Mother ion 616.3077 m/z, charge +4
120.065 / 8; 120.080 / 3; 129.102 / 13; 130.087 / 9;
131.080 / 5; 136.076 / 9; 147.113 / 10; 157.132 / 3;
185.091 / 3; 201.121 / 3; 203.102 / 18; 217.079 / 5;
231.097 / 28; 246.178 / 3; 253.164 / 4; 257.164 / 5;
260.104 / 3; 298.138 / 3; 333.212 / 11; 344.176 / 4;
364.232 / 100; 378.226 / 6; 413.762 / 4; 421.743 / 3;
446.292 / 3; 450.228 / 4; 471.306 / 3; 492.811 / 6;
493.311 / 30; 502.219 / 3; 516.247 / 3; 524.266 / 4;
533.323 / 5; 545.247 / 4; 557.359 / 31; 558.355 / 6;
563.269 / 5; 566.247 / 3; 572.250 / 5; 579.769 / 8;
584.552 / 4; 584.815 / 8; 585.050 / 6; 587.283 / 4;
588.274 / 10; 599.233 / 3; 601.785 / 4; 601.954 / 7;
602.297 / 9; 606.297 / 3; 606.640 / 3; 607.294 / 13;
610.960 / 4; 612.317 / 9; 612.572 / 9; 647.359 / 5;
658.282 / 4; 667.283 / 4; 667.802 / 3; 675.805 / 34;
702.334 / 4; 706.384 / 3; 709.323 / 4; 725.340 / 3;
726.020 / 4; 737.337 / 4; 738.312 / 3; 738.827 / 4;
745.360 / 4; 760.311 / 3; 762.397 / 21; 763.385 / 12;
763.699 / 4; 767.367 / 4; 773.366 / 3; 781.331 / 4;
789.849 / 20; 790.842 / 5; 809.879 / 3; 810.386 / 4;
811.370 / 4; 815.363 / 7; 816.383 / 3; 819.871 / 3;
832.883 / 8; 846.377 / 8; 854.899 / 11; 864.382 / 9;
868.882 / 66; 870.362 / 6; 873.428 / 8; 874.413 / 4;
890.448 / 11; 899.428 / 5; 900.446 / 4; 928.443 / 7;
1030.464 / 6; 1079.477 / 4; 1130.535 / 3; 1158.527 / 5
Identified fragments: 147.113 y1 +K, 246.178 y2 +V, 333.212 y3 +S, 446.292 y4 +I, 533.323 y5 +S, 647.359 y6 +N, 762.397 y7 +D, 890.448 y8 +Q, 231.097 b2 +TE, 344.176 b3 +I, 450.228 b8²⁺, 1030.464 b9 +M, 1158.527 b10 +Q, 579.769 b10²⁺, 737.337 b13²⁺ +VTD, 129.102 y1-H2O, 130.087 y1-NH3, 745.360 y7-NH3, 873.428 y8-NH3, 773.366 y14-H2O²⁺, 899.428 b16-H2O²⁺, 203.102 a2, 1130.535 a10
Best match: TEIDKPSQMQVTDVQDNSISVK (prob. 99%)
PTMs: none; Elemental formula: C102H172N28O40S; Theoretical neutral mass: 2461.2006 Da; Precursor error: +0.4 ppm; From protein: Fibronectin (FN1, P02751)

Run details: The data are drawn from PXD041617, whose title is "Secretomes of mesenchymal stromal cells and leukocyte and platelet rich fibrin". Material from Homo sapiens was analysed. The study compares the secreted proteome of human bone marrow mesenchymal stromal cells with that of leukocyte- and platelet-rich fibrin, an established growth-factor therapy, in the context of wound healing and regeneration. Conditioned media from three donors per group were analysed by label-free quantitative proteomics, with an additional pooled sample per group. Sample conditions: material: L-PRF conditioned medium; extract: conditioned medium, 3 kDa ultrafiltration. The proteins had been digested by trypsin. Instrument used: LTQ Orbitrap Elite. Fragmentation used: HCD.